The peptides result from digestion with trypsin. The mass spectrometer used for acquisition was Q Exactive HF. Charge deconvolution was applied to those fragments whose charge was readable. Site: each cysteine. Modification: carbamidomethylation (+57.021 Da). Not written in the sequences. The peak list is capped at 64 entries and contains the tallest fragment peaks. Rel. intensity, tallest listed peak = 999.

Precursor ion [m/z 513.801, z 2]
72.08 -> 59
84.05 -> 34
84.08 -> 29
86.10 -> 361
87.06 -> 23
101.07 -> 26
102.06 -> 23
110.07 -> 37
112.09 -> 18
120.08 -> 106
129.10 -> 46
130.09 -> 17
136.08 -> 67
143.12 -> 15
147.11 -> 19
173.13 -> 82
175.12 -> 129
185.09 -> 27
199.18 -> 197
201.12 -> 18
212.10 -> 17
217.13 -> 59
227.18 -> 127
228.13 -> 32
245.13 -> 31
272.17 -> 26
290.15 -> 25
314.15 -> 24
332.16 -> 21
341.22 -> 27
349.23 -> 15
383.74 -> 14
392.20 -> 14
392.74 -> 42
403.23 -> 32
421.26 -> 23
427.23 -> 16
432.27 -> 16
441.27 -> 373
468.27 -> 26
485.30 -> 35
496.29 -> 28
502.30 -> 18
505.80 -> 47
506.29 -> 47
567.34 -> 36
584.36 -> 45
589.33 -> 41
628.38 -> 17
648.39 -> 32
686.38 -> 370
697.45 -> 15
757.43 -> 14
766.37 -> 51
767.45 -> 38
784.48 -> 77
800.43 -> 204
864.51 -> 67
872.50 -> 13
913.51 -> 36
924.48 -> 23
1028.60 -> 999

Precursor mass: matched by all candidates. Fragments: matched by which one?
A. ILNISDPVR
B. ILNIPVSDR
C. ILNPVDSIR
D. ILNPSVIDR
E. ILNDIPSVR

It is D, ILNPSVIDR.

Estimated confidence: 99%
Fragment matches:
ion	m/z
y1 +R	175.12
y2 +D	290.15
y3 +I	403.23
y4 +V	502.30
y5 +S	589.33
y6 +P	686.38
y7 +N	800.43
y8 +L	913.51
b2 +IL	227.18
b3 +N	341.22
y7-NH3^2+	392.20
a2	199.18
V immonium	72.08
L/I immonium	86.10
N immonium	87.06
R-NH3 immonium	112.09